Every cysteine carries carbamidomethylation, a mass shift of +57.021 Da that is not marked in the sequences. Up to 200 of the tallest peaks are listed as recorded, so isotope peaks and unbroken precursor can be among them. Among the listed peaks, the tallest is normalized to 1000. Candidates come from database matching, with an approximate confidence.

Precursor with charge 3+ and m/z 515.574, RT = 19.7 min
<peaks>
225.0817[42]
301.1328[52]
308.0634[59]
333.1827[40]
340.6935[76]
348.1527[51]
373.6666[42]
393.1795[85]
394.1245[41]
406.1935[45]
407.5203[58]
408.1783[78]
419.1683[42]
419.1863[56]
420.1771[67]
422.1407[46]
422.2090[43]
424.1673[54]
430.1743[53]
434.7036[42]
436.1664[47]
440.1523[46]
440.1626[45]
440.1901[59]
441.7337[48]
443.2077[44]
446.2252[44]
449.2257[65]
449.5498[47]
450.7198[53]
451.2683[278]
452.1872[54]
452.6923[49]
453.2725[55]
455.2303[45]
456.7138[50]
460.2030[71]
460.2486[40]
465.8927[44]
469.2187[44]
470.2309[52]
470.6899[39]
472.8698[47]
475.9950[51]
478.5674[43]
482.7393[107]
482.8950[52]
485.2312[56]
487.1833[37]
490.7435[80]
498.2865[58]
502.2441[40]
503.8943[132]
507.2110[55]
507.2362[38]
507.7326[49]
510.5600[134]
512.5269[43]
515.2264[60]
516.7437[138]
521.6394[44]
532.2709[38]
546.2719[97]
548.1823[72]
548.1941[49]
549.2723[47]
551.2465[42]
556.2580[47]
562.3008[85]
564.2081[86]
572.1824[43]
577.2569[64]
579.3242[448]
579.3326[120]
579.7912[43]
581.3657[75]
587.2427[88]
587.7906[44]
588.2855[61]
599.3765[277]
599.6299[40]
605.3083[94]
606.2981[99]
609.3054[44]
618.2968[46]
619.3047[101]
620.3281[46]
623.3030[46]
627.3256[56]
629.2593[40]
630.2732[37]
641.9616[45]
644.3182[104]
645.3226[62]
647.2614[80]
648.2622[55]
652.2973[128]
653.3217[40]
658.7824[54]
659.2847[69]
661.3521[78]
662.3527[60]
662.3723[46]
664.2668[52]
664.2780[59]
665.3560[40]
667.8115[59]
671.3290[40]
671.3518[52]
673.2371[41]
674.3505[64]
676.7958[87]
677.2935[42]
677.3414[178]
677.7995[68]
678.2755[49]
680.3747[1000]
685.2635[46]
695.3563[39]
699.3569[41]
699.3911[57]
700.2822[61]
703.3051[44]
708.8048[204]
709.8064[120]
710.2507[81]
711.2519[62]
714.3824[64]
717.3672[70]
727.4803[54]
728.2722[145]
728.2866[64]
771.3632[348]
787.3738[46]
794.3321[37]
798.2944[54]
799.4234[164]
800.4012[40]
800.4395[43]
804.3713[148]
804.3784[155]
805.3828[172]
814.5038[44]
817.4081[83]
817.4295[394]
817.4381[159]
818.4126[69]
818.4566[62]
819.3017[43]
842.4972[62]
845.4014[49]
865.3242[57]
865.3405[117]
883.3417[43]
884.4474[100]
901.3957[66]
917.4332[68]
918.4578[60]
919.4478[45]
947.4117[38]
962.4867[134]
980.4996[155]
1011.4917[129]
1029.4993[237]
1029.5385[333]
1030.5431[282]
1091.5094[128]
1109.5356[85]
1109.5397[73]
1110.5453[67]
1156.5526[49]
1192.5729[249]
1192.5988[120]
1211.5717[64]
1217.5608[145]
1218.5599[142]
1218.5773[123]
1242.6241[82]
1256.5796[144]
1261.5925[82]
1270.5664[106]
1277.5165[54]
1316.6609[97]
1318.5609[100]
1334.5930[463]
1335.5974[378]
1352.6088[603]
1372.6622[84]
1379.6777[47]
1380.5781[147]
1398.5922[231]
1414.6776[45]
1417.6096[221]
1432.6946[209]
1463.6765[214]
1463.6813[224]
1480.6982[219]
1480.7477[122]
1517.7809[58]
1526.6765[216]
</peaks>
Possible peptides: {"KCM[+15.9949]EYHTQYLR": "99%"}
Mods: oxidation on M3
Calculated monoisotopic mass: 1543.6912 Da
Explained intensity: 31%
Backbone bonds with an ion: 9 of 10
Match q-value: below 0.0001
Precursor neutral mass: 1543.700 Da
Order not fixed by the main ion series: L10-R11
Peak identities: {"340.69": "y5²⁺", "393.18": "TQY internal", "408.18": "a3", "422.14": "M[+15.9949]EY-H2O internal", "424.17": "b6-H2O²⁺", "430.17": "EYH internal", "436.17": "b3", "440.15": "M[+15.9949]EY internal", "451.27": "y3", "472.87": "y10³⁺", "490.74": "y7²⁺", "546.27": "y8-H2O²⁺", "548.18": "b4-NH3", "562.30": "y4-NH3", "579.32": "y4", "629.26": "b9²⁺", "662.37": "y5-H2O", "664.28": "b5-CH4SO", "676.80": "b10-H2O²⁺", "677.29": "b10-H2O²⁺ isotope", "677.80": "b10-H2O²⁺ 2nd isotope", "680.37": "y5", "700.28": "y10-NH3²⁺", "708.80": "y10²⁺", "710.25": "b5-H2O", "711.25": "b5-H2O isotope", "728.27": "b5", "799.42": "y6-H2O", "800.40": "y6-NH3", "817.43": "y6", "865.34": "b6", "962.49": "y7-H2O", "980.50": "y7", "1091.51": "y8-H2O", "1109.54": "y8", "1110.55": "y8 isotope", "1192.57": "y9-CH4SO", "1256.58": "y9", "1352.61": "y10-CH4SO", "1398.59": "y10-H2O"}

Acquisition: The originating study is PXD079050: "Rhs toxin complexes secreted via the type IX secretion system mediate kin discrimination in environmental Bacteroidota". Origin (species): Chryseobacterium nematophagum. Sample conditions: material: culture supernatant (secreted proteins); time: overnight culture; extract: TCA precipitation. Protein digestion was performed with trypsin. MS used: timsTOF HT.